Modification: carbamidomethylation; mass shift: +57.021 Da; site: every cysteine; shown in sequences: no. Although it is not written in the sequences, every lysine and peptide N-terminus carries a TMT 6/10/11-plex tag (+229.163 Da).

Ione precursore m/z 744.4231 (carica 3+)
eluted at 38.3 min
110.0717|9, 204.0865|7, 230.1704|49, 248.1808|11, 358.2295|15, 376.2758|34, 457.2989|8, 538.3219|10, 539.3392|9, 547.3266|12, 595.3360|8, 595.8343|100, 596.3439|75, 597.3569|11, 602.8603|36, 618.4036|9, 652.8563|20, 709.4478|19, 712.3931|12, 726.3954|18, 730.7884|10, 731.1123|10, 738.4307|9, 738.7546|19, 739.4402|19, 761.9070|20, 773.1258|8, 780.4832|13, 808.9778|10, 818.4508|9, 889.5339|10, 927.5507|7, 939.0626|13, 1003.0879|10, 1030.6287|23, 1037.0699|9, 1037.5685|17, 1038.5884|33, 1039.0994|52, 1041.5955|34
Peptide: SKLCQN(deam)NFALGYK (95%)
Modifications: deamidation on N6
Molecular formula: C92[13C]12H166N21[15N]3O27S
Calculated monoisotopic mass: 2230.2389 Da
Backbone bonds with an ion: 8 of 12
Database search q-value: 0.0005
Protein: Non-selective voltage-gated ion channel VDAC3 (Vdac3, Q9R1Z0)
Assigned peaks:
m/z 230.1704: intact tag
m/z 376.2758: y1
m/z 538.3219: b5²⁺
m/z 539.3392: y2
m/z 595.8343: b6²⁺
m/z 652.8563: b7²⁺
m/z 709.4478: y4
m/z 726.3954: b8²⁺
m/z 761.9070: b9²⁺
m/z 780.4832: y5
m/z 818.4508: b10²⁺
m/z 927.5507: y6
m/z 1041.5955: y7

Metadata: Derived from Rattus norvegicus. The sample: material: adenohypophysis; multiplexed conditions: negative control and GnRH (gonadorelin) treated. Protease: trypsin. The peptide ions were fragmented by HCD; the mass spectrometer was Q Exactive HF.